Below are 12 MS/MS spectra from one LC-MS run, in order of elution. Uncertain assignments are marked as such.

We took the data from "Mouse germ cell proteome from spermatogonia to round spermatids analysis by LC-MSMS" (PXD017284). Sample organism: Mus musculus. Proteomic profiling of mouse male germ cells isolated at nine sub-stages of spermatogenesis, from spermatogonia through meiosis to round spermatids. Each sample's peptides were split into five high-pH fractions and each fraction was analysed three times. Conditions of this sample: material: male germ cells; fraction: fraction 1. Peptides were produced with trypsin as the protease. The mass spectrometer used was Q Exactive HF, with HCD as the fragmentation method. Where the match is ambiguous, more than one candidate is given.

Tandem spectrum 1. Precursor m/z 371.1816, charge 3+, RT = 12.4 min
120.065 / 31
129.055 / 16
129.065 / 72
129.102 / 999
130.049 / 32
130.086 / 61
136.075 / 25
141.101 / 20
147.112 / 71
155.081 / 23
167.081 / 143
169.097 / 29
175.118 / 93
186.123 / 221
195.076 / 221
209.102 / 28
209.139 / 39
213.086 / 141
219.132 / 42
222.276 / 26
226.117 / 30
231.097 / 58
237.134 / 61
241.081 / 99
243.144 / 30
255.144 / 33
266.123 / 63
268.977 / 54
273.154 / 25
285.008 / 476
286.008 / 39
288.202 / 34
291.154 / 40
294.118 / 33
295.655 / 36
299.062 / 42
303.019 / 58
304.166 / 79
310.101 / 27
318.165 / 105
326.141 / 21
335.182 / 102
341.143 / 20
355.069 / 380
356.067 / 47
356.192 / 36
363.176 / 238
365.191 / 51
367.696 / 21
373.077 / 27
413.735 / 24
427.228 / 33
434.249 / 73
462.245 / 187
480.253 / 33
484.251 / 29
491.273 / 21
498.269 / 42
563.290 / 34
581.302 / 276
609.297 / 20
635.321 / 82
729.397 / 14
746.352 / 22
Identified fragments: 581.302 [y6]; 241.081 [b2-H2O]; 266.123 [b5^2]; 231.097 [a2]; 219.132 [y2]; 291.154 [y6^2]; 356.192 [y3]; 563.290 [y6-H2O]; 427.228 [y4]; 120.065 [y1]; 484.251 [y5]
Sequence: EESGKPGAHVT
Certainty: very likely, 90%
Residues whose order the peaks leave open: E1-K5

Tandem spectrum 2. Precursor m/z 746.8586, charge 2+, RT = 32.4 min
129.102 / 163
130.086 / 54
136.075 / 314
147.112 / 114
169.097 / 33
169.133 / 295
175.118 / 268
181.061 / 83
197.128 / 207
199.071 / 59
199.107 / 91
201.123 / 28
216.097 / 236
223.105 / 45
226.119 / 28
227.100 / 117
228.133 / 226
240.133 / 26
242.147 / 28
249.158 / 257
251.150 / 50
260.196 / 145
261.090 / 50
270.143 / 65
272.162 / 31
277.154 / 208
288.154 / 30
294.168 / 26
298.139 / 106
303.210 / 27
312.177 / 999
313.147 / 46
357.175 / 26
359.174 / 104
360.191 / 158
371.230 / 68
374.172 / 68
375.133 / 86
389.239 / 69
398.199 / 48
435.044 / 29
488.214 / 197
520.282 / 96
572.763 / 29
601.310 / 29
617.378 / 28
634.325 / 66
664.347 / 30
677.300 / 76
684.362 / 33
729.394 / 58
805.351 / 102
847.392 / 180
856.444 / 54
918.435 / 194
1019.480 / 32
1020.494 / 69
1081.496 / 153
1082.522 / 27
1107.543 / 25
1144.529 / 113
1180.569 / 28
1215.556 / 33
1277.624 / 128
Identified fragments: 312.177 [y2]; 136.075 [imm(Y)]; 175.118 [y1]; 216.097 [b2]; 918.435 [y7]; 360.191 [int(PVY)]; 1081.496 [y8]; 1277.624 [y10]; 805.351 [y6]; 677.300 [y5]; 199.071 [b2-NH3]; 313.147 [b3]; 1180.569 [y9]; 294.168 [y2-H2O]
Sequence: SQPVYIQYSN(+0.98)HR
Certainty: near certain, 99%
Residues whose order the peaks leave open: S1-Q2, Y8-N10

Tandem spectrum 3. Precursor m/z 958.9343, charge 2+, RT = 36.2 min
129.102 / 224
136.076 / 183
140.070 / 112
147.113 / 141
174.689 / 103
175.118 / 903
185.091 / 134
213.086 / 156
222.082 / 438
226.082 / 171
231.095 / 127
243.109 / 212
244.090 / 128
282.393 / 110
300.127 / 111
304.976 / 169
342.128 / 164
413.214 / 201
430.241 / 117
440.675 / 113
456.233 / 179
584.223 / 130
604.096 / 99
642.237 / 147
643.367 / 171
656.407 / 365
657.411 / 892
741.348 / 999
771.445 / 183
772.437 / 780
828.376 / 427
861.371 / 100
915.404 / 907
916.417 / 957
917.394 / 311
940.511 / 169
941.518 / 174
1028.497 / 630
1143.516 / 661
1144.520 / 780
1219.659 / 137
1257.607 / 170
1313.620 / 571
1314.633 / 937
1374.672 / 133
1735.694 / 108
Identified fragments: 741.348 [y7]; 1314.633 [y13+i]; 915.404 [y9]; 175.118 [y1]; 1144.520 [y11+i]; 1143.516 [y11]; 1028.497 [y10]; 1313.620 [y13]; 828.376 [y8]; 413.214 [int(NQGL)]; 456.233 [y4]; 342.128 [b3-H2O]; 213.086 [b2-H2O]; 642.237 [b6-NH3]; 584.223 [b5-H2O]; 231.095 [b2]; 300.127 [int(NQG)]
Sequence: ETENQGLDISSPGMSGHR isolated at M+2
Certainty: near certain, 99%
Residues whose order the peaks leave open: E1-T2, E3-Q5, G6-L7, P12-M14, S15-H17

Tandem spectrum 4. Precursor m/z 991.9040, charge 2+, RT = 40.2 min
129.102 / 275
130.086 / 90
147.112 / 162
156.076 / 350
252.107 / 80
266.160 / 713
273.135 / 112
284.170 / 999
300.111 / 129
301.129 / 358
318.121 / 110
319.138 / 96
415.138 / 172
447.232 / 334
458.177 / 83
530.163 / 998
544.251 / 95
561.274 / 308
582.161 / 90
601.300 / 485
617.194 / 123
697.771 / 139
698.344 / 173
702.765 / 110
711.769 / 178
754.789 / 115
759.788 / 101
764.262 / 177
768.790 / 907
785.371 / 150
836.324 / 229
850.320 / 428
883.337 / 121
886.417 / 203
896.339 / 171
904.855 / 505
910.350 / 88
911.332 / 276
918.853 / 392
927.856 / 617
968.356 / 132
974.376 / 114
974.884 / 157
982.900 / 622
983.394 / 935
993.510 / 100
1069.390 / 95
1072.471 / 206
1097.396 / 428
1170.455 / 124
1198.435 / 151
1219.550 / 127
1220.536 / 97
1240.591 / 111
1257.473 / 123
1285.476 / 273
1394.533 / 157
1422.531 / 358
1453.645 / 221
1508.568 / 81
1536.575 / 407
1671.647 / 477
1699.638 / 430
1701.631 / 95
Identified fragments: 284.170 [y2]; 530.163 [b4]; 983.394 [prec-NH3^2]; 768.790 [b13^2]; 266.160 [y2-H2O]; 982.900 [prec-H2O^2]; 1671.647 [a14]; 1699.638 [b14]; 850.320 [b14^2]; 1097.396 [b9]; 1536.575 [b13]; 918.853 [b15^2]; 301.129 [int(YH)]; 1422.531 [b12]; 447.232 [y3]; 561.274 [y4]; 911.332 [b7]; 129.102 [y1-H2O]; 1285.476 [b11]; 1453.645 [y12]; 1072.471 [y9]; 886.417 [y7]; 711.769 [b12^2]; 764.262 [b6]; 415.138 [b3]; 147.112 [y1]; 1394.533 [a12]; 1198.435 [b10]; 785.371 [y6]; 968.356 [b8]; 300.111 [b2]; 1219.550 [y10]; 1170.455 [a10]; 1257.473 [a11]; 617.194 [b5]; 883.337 [a7]; 273.135 [int(YH-CO)]; 702.765 [b12-H2O^2]; 759.788 [b13-H2O^2]; 544.251 [y4-NH3]; 130.086 [y1-NH3]; 252.107 [int(HN)]
Sequence: C(+39.99)RDDSFFGETSHNYHK
Certainty: likely, 75%

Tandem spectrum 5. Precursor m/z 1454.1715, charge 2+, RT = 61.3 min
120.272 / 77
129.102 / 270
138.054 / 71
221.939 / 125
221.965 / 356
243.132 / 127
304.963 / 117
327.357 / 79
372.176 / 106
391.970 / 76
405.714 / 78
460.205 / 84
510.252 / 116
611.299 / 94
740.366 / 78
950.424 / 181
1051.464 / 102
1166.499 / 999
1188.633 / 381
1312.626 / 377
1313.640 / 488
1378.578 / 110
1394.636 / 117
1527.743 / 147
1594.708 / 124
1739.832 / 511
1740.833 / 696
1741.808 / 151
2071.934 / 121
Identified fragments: 1166.499 [b10]; 1740.833 [y15+i]; 1739.832 [y15]; 1313.640 [y11+i]; 1312.626 [y11]; 129.102 [y1-H2O]; 950.424 [b8]; 1527.743 [y13]; 243.132 [b2]; 510.252 [y4]; 1378.578 [b12]; 372.176 [b3]; 1051.464 [b9]; 611.299 [y5]
Sequence: LEEMGFKDTDPDSKPFSLQETYEAK isolated at M+2
Certainty: very likely, 90%
Residues whose order the peaks leave open: L1-E2, M4-D8, P11-D12, S13-K14, P15-E20, Y22-K25

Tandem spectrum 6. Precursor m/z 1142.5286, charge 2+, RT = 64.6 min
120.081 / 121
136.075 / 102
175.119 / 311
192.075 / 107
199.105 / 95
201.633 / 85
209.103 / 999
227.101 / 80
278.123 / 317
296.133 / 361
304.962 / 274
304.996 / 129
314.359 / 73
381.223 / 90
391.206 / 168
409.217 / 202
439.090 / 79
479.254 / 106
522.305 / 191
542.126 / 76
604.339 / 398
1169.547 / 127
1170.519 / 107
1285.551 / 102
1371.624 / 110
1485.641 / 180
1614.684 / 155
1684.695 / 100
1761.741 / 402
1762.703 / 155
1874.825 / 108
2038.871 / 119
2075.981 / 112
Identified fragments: 209.103 [b2]; 1761.741 [y16]; 604.339 [y6]; 296.133 [b3]; 278.123 [b3-H2O]; 175.119 [y1]; 409.217 [b4]; 522.305 [b5]; 1485.641 [y14]; 391.206 [b4-H2O]; 1614.684 [y15]; 1169.547 [y11]; 120.081 [imm(F)]; 1371.624 [y13]; 1874.825 [y17]; 381.223 [a4]
Sequence: AHSLLFENSDSFSEDTGTLGR isolated at M+1
Certainty: near certain, 99%
Residues whose order the peaks leave open: A1-H2, S9-D10, S11-D15, T16-G20

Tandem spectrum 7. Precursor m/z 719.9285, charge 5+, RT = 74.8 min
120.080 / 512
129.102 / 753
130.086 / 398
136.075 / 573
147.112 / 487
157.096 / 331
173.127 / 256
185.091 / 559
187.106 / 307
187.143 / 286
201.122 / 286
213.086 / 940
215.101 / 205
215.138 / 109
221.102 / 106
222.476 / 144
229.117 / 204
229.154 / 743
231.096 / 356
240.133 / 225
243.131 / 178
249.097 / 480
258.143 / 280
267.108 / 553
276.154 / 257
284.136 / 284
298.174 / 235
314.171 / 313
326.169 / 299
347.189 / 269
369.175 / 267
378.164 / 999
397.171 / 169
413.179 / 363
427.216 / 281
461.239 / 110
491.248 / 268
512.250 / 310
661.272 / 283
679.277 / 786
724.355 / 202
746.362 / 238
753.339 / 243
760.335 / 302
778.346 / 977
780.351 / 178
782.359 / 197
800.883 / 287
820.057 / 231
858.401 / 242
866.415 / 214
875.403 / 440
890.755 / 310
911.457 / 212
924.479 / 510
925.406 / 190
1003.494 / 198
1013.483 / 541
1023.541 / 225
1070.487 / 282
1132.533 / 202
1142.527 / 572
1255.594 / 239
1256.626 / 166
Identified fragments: 778.346 [b6]; 679.277 [b5]; 129.102 [y1-H2O]; 136.075 [imm(Y)]; 267.108 [b2]; 120.080 [imm(F)]; 147.112 [y1]; 249.097 [b2-H2O]; 875.403 [y8]; 130.086 [y1-NH3]; 413.179 [int(PWE)]; 512.250 [int(PWEV)]; 890.755 [y22^3]; 760.335 [b6-H2O]; 326.169 [int(PDL)]; 800.883 [y14^2]; 661.272 [b5-H2O]; 258.143 [y2-H2O]; 347.189 [y3]; 276.154 [y2]; 858.401 [y15^2]; 746.362 [y7]; 820.057 [y20^3]; 1132.533 [y10]; 1003.494 [y9]; 782.359 [y19^3]
Sequence: EHPWEVM(+15.99)PDLYFYRDPEEIEKEEQAAAEK isolated at M+1
Certainty: toss-up, 40%

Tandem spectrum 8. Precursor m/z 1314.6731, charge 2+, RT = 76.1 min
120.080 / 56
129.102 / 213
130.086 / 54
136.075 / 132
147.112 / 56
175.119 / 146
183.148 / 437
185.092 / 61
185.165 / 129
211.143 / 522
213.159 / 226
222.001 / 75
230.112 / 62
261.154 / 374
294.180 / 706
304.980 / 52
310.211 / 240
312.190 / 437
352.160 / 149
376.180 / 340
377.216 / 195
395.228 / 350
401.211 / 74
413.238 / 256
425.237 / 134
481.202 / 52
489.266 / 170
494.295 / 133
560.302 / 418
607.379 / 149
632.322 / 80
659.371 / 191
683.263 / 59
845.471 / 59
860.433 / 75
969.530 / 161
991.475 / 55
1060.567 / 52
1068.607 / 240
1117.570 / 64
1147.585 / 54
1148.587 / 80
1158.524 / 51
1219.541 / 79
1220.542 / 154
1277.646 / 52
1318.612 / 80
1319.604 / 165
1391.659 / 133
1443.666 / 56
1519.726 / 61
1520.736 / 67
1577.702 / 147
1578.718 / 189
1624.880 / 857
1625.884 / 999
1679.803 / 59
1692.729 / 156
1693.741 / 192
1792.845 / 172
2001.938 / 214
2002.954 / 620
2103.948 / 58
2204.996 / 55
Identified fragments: 294.180 [int(PLT-H2O)]; 2002.954 [y20+i]; 312.190 [int(PLT)]; 560.302 [y5]; 261.154 [y2]; 376.180 [y3]; 413.238 [int(PLTT)]; 310.211 [b3]; 213.159 [b2]; 2001.938 [y20]; 129.102 [y1-H2O]; 1693.741 [y17+i]; 659.371 [y6]; 1578.718 [y16+i]; 489.266 [y4]; 1692.729 [y17]; 607.379 [b6-H2O]; 1577.702 [y16]; 425.237 [int(PLVD)]; 1391.659 [y14]; 185.165 [a2]; 1148.587 [y12+i]; 845.471 [y8]; 147.112 [y1]; 1147.585 [y12]; 130.086 [y1-NH3]; 1060.567 [y11]
Sequence: VLPLTTPLVDGEDESSGASVVAIDNK isolated at M+2
Certainty: near certain, 99%
Residues whose order the peaks leave open: V1-L2, L4-T6, P7-V9, G11-E12, D13-E14, S16-A18, S19-V20

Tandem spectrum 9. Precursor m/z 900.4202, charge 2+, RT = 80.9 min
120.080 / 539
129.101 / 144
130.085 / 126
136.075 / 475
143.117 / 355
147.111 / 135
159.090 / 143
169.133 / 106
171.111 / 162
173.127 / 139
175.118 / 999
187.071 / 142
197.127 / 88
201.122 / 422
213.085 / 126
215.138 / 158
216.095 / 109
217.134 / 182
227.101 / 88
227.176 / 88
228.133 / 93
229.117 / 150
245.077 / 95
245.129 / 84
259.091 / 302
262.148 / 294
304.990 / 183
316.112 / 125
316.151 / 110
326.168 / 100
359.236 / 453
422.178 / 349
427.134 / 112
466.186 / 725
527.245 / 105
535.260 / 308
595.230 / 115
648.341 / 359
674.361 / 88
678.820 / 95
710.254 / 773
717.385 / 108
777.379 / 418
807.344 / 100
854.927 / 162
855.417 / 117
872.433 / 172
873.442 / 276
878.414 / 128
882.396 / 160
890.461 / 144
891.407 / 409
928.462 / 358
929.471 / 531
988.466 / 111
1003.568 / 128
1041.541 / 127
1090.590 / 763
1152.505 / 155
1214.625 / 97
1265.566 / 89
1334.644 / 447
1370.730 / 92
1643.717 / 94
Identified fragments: 175.118 [y1]; 710.254 [b7]; 1090.590 [y9]; 466.186 [b5]; 1334.644 [y11]; 201.122 [int(SL)]; 777.379 [y6]; 891.407 [prec-H2O^2]; 648.341 [y5]; 143.117 [a2]; 422.178 [y3]; 535.260 [y4]; 262.148 [y2]; 873.442 [y7-NH3]; 171.111 [b2]; 1152.505 [b11]; 890.461 [y7]; 173.127 [int(SL-CO)]; 1003.568 [y8]; 595.230 [b6]; 245.077 [int(ED)]; 228.133 [b3]; 1265.566 [b12]; 227.176 [int(LI)]; 245.129 [y2-NH3]
Sequence: GLGTDEDSLIEIIC(+57.02)SR plus a sodium ion in place of a proton (+21.982 Da), site not determined
Certainty: very likely, 90%

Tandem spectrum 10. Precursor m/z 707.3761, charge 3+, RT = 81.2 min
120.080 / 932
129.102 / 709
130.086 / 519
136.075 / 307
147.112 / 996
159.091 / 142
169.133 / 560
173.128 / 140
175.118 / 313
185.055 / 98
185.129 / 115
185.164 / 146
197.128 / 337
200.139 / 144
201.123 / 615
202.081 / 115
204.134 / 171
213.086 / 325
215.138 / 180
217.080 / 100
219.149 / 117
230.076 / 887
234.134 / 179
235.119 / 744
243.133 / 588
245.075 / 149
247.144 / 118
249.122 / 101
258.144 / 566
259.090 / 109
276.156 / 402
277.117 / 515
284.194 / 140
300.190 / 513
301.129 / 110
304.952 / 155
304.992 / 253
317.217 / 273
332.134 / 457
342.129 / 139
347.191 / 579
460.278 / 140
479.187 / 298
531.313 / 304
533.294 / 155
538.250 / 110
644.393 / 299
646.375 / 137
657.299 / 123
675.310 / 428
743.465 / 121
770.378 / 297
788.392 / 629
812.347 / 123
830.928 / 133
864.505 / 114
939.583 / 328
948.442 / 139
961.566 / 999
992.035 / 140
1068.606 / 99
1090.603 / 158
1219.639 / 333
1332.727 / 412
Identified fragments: 147.112 [y1]; 235.119 [b2]; 129.102 [y1-H2O]; 788.392 [b7]; 243.133 [int(LE)]; 347.191 [y3]; 258.144 [y2-H2O]; 169.133 [int(PV-CO)]; 130.086 [y1-NH3]; 332.134 [b3-H2O]; 675.310 [b6]; 1332.727 [y12]; 276.156 [y2]; 197.128 [int(PV)]; 1219.639 [y11]; 939.583 [y9]; 213.086 [int(PD)]; 531.313 [y5]; 644.393 [y6]; 479.187 [b4]; 770.378 [b7-H2O]; 215.138 [int(LE-CO)]; 1090.603 [y10]; 245.075 [int(DE)]; 460.278 [y4]; 284.194 [int(VLA)]; 992.035 [y18^2]; 342.129 [int(PDE)]; 830.928 [b15^2]; 657.299 [b6-H2O]; 743.465 [y7]; 185.129 [int(LA)]; 538.250 [int(PDEPV)]; 217.080 [int(DE-CO)]
Sequence: HPDEPVLLEEPVVLALAEK with a sodium ion in place of a proton (+21.982 Da) (unlocalised)
Certainty: very likely, 90%

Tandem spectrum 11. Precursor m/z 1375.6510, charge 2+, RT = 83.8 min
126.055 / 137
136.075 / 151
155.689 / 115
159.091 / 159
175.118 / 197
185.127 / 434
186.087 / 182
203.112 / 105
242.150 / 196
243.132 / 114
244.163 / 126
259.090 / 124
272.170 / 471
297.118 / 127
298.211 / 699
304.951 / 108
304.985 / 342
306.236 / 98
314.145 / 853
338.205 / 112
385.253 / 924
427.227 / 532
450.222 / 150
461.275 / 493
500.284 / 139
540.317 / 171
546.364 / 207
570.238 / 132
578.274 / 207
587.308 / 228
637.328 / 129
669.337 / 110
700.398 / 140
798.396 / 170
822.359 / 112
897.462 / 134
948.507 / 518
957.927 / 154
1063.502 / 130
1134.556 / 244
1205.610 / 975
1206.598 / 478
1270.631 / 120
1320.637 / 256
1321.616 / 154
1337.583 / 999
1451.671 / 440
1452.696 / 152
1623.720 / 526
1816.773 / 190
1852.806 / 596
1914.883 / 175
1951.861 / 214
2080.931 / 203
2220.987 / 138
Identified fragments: 1205.610 [y11]; 385.253 [y3]; 314.145 [b3]; 1852.806 [y17]; 427.227 [b4]; 1623.720 [y15]; 948.507 [y8]; 272.170 [y2]; 1451.671 [y13]; 1320.637 [y12]; 1134.556 [y10]; 587.308 [y5]; 2080.931 [y19]; 175.118 [y1]; 242.150 [int(QL)]; 186.087 [b2]; 540.317 [b5]; 798.396 [b7]; 700.398 [y6]; 500.284 [y4]; 897.462 [b8]; 297.118 [b3-NH3]; 259.090 [int(EE)]; 243.132 [int(LE)]
Sequence: GQQLLEEVTQGDMN(+0.98)AADTFLSDLPR isolated at M+1
Certainty: very likely, 90%
Residues whose order the peaks leave open: G1-Q2, T9-Q10, G11-D12, A16-D17, T18-F19

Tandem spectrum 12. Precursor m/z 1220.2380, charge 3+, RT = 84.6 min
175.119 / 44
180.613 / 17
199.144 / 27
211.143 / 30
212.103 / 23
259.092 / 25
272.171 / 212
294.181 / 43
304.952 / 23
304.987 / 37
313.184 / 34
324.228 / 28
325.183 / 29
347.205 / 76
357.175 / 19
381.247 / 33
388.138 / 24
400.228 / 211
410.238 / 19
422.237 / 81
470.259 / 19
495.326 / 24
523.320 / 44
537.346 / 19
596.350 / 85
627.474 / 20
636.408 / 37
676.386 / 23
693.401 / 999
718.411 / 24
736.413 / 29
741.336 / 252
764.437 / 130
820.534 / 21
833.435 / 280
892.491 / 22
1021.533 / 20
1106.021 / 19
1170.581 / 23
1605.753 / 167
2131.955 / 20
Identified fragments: 693.401 [y6]; 272.171 [y2]; 400.228 [y3]; 764.437 [y7]; 596.350 [y5]; 422.237 [int(PPVQ)]; 347.205 [y6^2]; 175.119 [y1]; 523.320 [b5]; 294.181 [int(PPV)]; 636.408 [b6]; 313.184 [b3]; 381.247 [int(PLIG)]; 211.143 [int(PL)]; 325.183 [int(NPL)]; 324.228 [int(PLI)]; 199.144 [b2]; 259.092 [int(EE)]; 495.326 [a5]; 212.103 [int(NP)]; 892.491 [y8]; 1021.533 [y9]; 410.238 [b4]
Sequence: VVNPLIGLLGEYGGDSDYEEEEEEEQAPPVQPR isolated at M+1
Certainty: very likely, 90%
Residues whose order the peaks leave open: G7-E24, P29-V30